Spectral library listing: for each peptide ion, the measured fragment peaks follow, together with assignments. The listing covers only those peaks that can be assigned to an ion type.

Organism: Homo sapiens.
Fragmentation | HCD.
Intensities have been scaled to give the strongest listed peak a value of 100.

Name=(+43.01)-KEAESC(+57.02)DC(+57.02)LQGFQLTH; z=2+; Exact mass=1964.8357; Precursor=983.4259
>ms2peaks
144.113 | 10 <a1>
156.077 | 57 <y1>
201.087 | 10 <internal EA>
239.114 | 10 <y2-H2O>
257.124 | 50 <y2>
284.124 | 67 <b2-NH3>
301.150 | 24 <b2>
333.155 | 18 <internal QGF>
355.160 | 44 <b3-NH3>
370.208 | 28 <y3>
372.187 | 16 <b3>
481.240 | 21 <y4-NH3>
484.204 | 19 <b4-NH3>
498.268 | 28 <y4>
501.227 | 9 <b4>
645.330 | 21 <y5>
702.356 | 100 <y6>
812.416 | 7 <y7-H2O>
813.388 | 39 <y7-NH3>
830.407 | 22 <y7>
943.499 | 27 <y8>
1218.568 | 23 <y10>
1378.599 | 26 <y11>
1448.612 | 8 <y12-NH3>
1465.622 | 57 <y12>
1594.647 | 10 <y13>
1665.694 | 25 <y14>
1666.708 | 29 <y14 iso1>
Match probability: 99%

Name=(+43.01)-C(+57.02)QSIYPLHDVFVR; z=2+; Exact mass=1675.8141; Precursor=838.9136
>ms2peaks
120.081 | 15 <imm(F)>
133.043 | 7 <imm(C(cam))>
136.075 | 17 <imm(Y)>
175.119 | 21 <y1>
176.048 | 21 <a1>
188.104 | 3 <internal QS-CO>
198.087 | 13 <internal QS-H2O>
201.123 | 4 <internal SI>
204.043 | 51 <b1>
216.098 | 8 <internal QS>
311.172 | 5 <internal QSI-H2O>
329.180 | 4 <internal QSI>
332.102 | 25 <b2>
374.208 | 4 <internal IYP>
386.710 | 8 <y6²⁺>
401.124 | 54 <b3-H2O>
402.114 | 5 <b3-NH3>
419.132 | 32 <b3>
421.256 | 7 <y3>
463.230 | 7 <internal PLHD>
491.780 | 5 <y8²⁺>
514.207 | 18 <b4-H2O>
520.322 | 29 <y4>
635.354 | 18 <y5>
709.366 | 5 <internal PLHDVF>
772.411 | 16 <y6>
885.487 | 8 <y7>
982.545 | 100 <y8>
1145.607 | 55 <y9>
1258.697 | 9 <y10>
1345.730 | 5 <y11>
1346.733 | 8 <y11 iso1>
Match probability: 99%

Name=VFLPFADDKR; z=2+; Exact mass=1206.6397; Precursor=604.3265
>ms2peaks
120.081 | 40 <imm(F)>
175.119 | 19 <y1>
183.149 | 4 <internal LP-CO>
211.144 | 5 <internal LP>
217.133 | 14 <internal PF-CO>
219.149 | 79 <a2>
245.128 | 7 <internal PF>
247.144 | 93 <b2>
286.184 | 1 <y2-NH3>
303.213 | 58 <y2>
316.166 | 3 <internal PFA>
360.225 | 2 <b3>
376.189 | 2 <y6²⁺>
415.711 | 2 <y7-H2O²⁺>
418.240 | 12 <y3>
424.716 | 45 <y7²⁺>
431.193 | 2 <internal PFAD>
481.259 | 6 <y8²⁺>
533.267 | 4 <y4>
546.219 | 9 <internal PFADD>
751.371 | 20 <y6>
830.408 | 3 <y7-H2O>
831.399 | 4 <y7-NH3>
848.424 | 100 <y7>
961.507 | 13 <y8>
1108.572 | 2 <y9>
Match probability: 99%

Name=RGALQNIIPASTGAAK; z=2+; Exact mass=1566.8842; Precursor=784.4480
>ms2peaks
130.089 | 7 <y1-NH3>
147.113 | 16 <y1>
169.100 | 2 <internal PA>
200.140 | 4 <y2-H2O>
218.151 | 24 <y2>
238.122 | 2 <internal PAS-H2O>
256.130 | 4 <internal PAS>
289.187 | 7 <y3>
346.209 | 13 <y4>
414.201 | 2 <internal PASTG>
433.764 | 3 <b8²⁺>
447.257 | 12 <y5>
482.294 | 2 <b9²⁺>
485.237 | 7 <internal PASTGA>
526.315 | 3 <b5>
534.290 | 11 <y6>
605.331 | 2 <y7>
631.359 | 9 <b13-H2O²⁺>
640.357 | 9 <b6>
675.879 | 2 <b14²⁺>
684.367 | 5 <y8-H2O>
702.380 | 64 <y8>
725.449 | 6 <a7>
753.438 | 19 <b7>
775.449 | 13 <precursor-H2O²⁺>
775.940 | 27 <precursor-NH3²⁺>
815.461 | 7 <y9>
838.529 | 24 <a8>
849.499 | 5 <b8-NH3>
866.523 | 100 <b8>
1034.614 | 13 <b10>
1093.644 | 2 <a11>
1121.641 | 10 <b11>
1194.705 | 3 <a12>
1222.697 | 7 <b12>
1279.714 | 6 <b13>
1322.760 | 7 <a14>
1350.753 | 20 <b14>
1393.792 | 7 <y15-H2O>
1421.786 | 17 <b15>
Match probability: 99%